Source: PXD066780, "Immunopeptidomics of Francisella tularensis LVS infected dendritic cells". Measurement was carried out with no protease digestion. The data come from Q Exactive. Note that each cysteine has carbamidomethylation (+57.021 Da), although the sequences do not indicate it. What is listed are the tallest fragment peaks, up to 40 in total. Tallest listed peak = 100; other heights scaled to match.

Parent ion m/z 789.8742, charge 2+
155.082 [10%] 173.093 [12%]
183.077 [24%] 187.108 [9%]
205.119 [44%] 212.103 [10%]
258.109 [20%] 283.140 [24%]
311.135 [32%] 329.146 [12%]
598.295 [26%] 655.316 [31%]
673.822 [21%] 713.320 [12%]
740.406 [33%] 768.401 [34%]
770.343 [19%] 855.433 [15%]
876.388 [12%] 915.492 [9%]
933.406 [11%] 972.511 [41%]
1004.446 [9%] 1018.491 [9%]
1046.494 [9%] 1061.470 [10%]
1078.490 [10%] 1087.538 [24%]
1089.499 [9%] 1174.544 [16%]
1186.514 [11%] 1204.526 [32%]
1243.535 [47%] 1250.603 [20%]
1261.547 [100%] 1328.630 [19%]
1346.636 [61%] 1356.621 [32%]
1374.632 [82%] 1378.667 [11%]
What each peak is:
205.119: y2 +VS
915.492: y9
972.511: y10 +G
1087.538: y11 +D
1250.603: y12 +Y
1378.667: y14 +GA
258.109: b3 +EAG
329.146: b4 +A
1089.499: b11
1204.526: b12 +D
1261.547: b13 +G
1374.632: b14 +I
187.108: y2-H2O
183.077: b2-H2O
311.135: b4-H2O
1186.514: b12-H2O
1243.535: b13-H2O
1356.621: b14-H2O
173.093: a2
1346.636: a14
155.082: int(GP)
598.295: int(PRTADG)
Hits:
1. EAGAYDGPRTADGIVS | 99%
PTMs: none
Calculated monoisotopic mass: 1577.7322 Da
Share of listed intensity explained: 69%
Bonds covered: 10 of 15
From protein: Protein disulfide-isomerase A3 (Pdia3, P27773)
Location: 111-126
Species: Mus musculus